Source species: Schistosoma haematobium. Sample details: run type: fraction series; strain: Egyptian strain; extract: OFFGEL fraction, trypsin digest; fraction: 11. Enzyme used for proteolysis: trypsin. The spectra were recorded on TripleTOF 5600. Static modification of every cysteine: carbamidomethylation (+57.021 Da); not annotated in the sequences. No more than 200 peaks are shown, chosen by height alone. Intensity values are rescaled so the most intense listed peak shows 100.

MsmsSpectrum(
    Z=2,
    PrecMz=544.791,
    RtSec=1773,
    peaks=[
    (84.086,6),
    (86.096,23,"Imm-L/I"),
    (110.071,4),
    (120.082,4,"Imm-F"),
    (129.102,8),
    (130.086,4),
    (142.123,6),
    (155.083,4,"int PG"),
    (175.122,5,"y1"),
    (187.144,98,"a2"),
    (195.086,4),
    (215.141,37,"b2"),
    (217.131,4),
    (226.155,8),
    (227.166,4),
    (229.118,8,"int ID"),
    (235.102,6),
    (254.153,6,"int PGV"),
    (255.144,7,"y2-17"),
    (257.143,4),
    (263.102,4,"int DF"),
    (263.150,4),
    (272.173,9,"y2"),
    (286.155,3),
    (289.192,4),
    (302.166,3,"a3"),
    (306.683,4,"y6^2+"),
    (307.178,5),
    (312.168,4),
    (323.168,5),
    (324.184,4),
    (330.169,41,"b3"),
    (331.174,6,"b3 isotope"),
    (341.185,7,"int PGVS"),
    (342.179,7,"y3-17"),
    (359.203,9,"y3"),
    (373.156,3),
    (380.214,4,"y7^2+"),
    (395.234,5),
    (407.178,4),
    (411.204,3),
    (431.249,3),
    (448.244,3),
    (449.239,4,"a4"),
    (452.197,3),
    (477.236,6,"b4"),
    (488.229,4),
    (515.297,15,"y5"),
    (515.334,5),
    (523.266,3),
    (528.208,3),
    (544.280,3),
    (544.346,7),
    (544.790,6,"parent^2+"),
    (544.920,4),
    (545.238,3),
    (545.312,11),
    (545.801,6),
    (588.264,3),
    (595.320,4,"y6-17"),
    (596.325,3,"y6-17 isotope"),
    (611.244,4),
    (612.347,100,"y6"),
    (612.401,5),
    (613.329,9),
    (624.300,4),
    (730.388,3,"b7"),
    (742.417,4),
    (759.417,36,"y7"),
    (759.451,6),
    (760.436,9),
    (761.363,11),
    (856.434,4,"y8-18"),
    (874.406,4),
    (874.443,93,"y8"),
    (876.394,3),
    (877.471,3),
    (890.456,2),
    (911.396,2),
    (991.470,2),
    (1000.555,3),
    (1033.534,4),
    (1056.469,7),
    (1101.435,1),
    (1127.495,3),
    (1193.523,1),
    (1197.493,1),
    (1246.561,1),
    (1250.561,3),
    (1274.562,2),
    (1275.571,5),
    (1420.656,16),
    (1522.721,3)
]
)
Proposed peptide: TIDFPGVSPR (0.99)
Mods: none; Chemical formula: C49H77N13O15; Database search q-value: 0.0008; From protein: Spermatogenesis-associated protein 6 N-terminal domain-containing protein (MS3_00002560, A0A922LM40); Position in protein: 129-138; Measured neutral mass: 1087.567 Da